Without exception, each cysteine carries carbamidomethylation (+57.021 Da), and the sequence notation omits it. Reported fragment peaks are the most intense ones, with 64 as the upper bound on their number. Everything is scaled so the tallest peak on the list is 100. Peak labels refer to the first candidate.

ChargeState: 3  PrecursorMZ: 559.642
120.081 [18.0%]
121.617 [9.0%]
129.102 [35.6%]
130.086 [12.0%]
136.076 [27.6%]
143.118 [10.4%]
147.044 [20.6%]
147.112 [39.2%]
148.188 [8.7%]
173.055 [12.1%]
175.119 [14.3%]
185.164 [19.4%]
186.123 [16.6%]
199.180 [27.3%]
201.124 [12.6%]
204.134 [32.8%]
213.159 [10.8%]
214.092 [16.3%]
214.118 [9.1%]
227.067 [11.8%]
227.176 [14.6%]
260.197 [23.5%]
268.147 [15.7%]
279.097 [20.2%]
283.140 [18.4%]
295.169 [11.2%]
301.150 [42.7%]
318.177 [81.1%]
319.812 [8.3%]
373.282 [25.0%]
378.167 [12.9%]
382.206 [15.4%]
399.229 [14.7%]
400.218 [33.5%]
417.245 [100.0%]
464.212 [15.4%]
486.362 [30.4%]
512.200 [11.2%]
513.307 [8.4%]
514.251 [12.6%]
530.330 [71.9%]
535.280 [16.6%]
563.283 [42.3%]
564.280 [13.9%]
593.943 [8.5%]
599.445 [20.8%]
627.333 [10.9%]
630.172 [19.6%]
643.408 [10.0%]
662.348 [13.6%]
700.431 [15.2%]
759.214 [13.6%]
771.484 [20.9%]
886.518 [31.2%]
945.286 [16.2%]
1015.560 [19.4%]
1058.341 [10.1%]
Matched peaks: 129.102 = y1-H2O, 130.086 = y1-NH3, 136.076 = immonium Y, 147.112 = y1, 186.123 = b2, 260.197 = y2, 283.140 = b3-H2O, 301.150 = b3, 373.282 = y3, 378.167 = int(DYV), 464.212 = b4, 486.362 = y4, 563.283 = b5, 599.445 = y5, 662.348 = b6, 771.484 = y7, 886.518 = y8, 1015.560 = y9
Possible peptides:
  GKDYVVEDGDILLIK	99%
Monoisotopic mass: 1675.9033 Da
Explained intensity: 36%
Bond coverage: 12 of 14
Protein match: Obg-like ATPase 1 (ASPBRDRAFT_122179, A0A1L9UQP3)
Species: Aspergillus brasiliensis
Measured neutral mass: 1675.904 Da
Order not shown by the fragments: G1-K2, G9-D10

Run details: The sample material stems from Aspergillus brasiliensis CBS 101740. The sample: strain: CBS 101740; material: conidia; treatment: pulsed light; dose: 1.24 J/cm2. The peptides result from digestion with trypsin. Acquired on Q Exactive HF.